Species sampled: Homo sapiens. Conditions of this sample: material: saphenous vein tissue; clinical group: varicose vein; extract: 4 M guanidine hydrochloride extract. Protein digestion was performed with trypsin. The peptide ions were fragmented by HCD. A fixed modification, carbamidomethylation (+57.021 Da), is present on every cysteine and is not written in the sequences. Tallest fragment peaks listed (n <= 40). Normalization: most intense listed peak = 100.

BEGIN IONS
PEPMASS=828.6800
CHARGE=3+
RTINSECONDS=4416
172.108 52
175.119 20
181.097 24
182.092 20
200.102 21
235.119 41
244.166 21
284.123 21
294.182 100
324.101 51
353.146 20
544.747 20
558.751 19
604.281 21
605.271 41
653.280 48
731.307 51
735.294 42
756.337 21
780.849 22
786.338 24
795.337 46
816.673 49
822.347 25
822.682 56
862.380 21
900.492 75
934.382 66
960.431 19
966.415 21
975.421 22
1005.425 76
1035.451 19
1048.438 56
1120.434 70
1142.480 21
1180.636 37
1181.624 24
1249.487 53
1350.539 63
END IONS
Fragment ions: y2 (294.18), y7 (934.38), y8 (1005.43), y9 (1120.43), y10 (1249.49), y11 (1350.54), y17^2 (1048.44), y19^2 (1142.48), b2 (200.10), y12-H2O^2 (735.29), b2-H2O (182.09), b3-NH3 (284.12), b6-H2O (604.28), b6-NH3 (605.27), b10-NH3^2 (558.75), b13-NH3^2 (731.31), b15-NH3^2 (795.34), a2 (172.11), p-H2O^3 (822.35), p-NH3^3 (822.68), internal PH (235.12), internal YC (324.10)
Candidate peptides:
* QATSPHWSTHTEDAGYCMEFK isolated at M+1 80%
* Q[Deamidated]ATSPHWSTHTEDAGYCMEFK 10%